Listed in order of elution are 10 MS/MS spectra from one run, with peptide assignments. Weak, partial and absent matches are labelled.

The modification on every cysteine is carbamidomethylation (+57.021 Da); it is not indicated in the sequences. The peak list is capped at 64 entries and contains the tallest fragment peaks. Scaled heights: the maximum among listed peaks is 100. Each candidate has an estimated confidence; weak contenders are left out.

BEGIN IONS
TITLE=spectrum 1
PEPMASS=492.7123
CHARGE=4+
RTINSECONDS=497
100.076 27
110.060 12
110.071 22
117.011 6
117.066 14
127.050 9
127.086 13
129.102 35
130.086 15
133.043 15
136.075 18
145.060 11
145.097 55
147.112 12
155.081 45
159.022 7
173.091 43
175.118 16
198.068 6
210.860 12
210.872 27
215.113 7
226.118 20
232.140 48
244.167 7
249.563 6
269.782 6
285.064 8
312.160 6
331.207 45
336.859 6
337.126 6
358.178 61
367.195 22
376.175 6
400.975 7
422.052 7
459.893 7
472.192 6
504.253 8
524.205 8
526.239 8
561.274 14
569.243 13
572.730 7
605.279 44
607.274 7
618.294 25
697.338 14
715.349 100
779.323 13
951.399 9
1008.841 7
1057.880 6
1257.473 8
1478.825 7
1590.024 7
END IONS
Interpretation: no peptide assigned

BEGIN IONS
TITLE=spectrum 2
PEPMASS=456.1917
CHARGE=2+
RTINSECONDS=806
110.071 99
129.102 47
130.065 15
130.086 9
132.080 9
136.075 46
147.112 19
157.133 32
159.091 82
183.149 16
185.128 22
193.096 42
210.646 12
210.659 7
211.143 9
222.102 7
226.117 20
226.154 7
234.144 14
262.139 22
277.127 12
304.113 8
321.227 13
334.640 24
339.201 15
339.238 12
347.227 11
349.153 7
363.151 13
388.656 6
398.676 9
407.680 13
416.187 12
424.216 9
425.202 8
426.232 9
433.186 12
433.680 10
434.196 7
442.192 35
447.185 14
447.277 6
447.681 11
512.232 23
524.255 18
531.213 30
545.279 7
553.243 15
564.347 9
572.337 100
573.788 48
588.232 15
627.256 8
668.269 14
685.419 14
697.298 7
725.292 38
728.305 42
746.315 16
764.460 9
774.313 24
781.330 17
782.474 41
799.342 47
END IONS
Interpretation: unknown

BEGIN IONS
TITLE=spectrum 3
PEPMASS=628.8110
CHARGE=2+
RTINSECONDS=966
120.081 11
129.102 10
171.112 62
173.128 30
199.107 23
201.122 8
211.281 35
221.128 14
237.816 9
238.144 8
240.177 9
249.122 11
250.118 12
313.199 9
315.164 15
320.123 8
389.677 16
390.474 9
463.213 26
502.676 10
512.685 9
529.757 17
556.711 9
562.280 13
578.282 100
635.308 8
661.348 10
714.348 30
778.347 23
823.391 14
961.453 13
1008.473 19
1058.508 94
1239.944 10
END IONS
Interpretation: unknown

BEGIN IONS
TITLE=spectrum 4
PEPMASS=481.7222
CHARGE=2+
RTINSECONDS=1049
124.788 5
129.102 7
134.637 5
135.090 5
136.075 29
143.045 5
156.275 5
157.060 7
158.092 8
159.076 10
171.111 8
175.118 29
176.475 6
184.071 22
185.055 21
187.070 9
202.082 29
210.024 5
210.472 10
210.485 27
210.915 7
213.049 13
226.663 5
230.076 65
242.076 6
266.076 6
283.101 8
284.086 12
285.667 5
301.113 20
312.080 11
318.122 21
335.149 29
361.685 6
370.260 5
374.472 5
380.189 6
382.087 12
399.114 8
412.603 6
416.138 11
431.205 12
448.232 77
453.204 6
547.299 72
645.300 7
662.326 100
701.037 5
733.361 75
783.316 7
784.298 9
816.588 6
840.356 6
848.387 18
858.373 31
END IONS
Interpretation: QDGDVICR
Confidence: 85%
Alternative assignments: nothing close
Modified residues: only the fixed ones; Share of listed intensity explained: 44%
Ions assigned: 662.326 y5; 448.232 y3; 547.299 y4; 175.118 y1; 335.149 y2; 318.122 y2-NH3; 301.113 b3; 284.086 b3-NH3; 431.205 y3-NH3; 416.138 b4; 399.114 b4-NH3; 158.092 y1-NH3; 283.101 b3-H2O; 645.300 y5-NH3

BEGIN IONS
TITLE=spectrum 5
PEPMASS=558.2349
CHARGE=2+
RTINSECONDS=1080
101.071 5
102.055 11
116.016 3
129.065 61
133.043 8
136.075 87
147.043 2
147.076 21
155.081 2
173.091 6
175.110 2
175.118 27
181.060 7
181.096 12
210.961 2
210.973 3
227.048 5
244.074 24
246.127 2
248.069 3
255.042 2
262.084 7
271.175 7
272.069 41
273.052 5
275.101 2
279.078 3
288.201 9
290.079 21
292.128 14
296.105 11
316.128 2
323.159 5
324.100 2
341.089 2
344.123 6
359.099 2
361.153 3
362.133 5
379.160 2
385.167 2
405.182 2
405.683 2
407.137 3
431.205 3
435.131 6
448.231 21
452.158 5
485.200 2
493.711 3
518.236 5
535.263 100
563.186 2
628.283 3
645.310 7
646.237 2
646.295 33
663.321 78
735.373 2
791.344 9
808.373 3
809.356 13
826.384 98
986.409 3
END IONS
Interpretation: no reliable match

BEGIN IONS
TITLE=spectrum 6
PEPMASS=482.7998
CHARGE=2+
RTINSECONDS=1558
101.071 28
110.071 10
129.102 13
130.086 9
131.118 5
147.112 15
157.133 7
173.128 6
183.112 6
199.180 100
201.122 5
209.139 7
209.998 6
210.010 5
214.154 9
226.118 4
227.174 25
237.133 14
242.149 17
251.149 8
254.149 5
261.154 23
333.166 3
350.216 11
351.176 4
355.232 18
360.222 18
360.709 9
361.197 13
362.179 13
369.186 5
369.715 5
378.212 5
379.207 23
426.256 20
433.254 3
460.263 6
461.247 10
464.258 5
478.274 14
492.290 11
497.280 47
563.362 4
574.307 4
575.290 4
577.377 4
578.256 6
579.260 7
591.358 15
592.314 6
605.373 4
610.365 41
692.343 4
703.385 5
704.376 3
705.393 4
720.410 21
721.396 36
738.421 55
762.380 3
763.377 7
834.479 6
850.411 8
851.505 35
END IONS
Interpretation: unassigned

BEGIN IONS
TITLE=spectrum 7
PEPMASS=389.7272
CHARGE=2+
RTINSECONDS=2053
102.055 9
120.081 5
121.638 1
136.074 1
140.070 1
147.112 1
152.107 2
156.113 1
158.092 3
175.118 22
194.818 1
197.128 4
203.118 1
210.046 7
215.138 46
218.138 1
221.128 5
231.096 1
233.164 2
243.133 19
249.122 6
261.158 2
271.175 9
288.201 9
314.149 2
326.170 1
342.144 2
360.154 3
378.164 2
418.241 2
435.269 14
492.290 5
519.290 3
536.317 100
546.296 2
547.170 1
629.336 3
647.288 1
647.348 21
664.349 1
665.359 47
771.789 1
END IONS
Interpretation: no peptide assigned

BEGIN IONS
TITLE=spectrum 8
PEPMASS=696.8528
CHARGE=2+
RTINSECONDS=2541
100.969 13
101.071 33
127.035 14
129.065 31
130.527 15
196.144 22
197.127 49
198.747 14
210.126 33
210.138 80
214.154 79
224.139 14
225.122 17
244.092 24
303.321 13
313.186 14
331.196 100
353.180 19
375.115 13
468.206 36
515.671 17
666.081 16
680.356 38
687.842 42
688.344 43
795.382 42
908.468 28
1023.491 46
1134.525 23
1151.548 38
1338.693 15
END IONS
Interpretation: QIQDLDFTTPSK
Confidence: 99%
Alternative assignments: nothing close
Modified residues: none; Share of listed intensity explained: 65%
Ions assigned: 331.196 y3; 214.154 a2; 1023.491 y9; 688.344 p-H2O(2+)+i; 795.382 y7; 687.842 p-H2O(2+); 1151.548 y10; 680.356 y6; 468.206 b4-NH3; 101.071 a1; 908.468 y8; 244.092 internal QD; 1134.525 y10-NH3; 353.180 b3-NH3; 225.122 b2-NH3; 313.186 y3-H2O; 224.139 b2-H2O

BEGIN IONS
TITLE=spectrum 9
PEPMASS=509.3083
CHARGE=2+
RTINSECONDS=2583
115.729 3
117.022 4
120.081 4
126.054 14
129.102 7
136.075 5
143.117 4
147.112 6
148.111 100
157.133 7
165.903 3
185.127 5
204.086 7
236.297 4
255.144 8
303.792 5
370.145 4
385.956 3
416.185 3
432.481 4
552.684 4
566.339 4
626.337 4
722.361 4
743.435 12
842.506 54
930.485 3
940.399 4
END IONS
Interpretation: no peptide assigned

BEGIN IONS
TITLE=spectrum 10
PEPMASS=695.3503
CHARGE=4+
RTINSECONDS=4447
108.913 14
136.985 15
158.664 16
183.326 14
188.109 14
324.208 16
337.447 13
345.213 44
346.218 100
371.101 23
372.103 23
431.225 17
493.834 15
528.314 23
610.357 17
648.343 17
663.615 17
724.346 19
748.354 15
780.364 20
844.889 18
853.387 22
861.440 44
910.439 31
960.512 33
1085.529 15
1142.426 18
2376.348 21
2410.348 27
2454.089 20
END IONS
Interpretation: no reliable match

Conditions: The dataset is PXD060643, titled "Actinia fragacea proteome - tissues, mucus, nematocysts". The material is from Actinia fragacea. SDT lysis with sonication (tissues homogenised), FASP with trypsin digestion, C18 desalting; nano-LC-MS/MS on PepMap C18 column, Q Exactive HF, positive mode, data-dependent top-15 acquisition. Digestion was done with trypsin. MS instrument: Q Exactive HF.